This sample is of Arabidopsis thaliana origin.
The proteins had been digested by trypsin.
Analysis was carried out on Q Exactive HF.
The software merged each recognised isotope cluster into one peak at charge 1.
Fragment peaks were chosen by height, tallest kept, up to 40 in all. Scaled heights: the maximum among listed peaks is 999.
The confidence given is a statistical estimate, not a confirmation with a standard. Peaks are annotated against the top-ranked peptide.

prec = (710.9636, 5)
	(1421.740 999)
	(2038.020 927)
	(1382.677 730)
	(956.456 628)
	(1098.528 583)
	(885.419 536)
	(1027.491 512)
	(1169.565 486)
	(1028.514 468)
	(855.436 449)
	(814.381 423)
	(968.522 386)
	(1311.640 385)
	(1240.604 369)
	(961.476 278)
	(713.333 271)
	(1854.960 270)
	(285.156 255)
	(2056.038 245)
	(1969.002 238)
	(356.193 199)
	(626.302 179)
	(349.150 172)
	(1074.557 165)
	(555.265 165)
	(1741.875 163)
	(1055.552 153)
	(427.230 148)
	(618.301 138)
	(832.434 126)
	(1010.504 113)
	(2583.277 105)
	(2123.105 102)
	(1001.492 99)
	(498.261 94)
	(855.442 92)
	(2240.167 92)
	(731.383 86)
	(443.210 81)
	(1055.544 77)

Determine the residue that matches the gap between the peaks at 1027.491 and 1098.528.
The gap is 71.037, which matches alanine (A), residue mass 71.037.

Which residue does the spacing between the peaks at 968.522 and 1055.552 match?
Observed 87.030, residue mass 87.032, matched to serine (S).

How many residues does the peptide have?
Number of residues: 36.

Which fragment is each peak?
y5: 555.265
y6: 626.302
y7: 713.333
y8: 814.381
y9: 885.419
y9²⁺: 443.210
y10: 956.456
y11: 1027.491
y12: 1098.528
y13: 1169.565
y14: 1240.604
y15: 1311.640
y16: 1382.677
y28: 2583.277
b7: 855.436
b8: 968.522
b9: 1055.552
b16: 1741.875
b17: 1854.960
b18: 1969.002
b19: 2056.038
b19²⁺: 1028.514
b21: 2240.167
b19-H2O: 2038.020
AAAA internal: 285.156

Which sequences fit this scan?
LLHTFENISSESSKPAINSIAAAAAAAATSAGHADR
Confidence in the match: high
Other candidates: none in contention

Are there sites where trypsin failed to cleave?
It has none.

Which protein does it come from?
Protein TOPLESS (TPL, Q94AI7), residues 676 to 711; it is shared, with other genes numbering 1.

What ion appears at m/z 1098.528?
m/z 1098.528: y12, the last 12 residues (AAAATSAGHADR), charge 1+.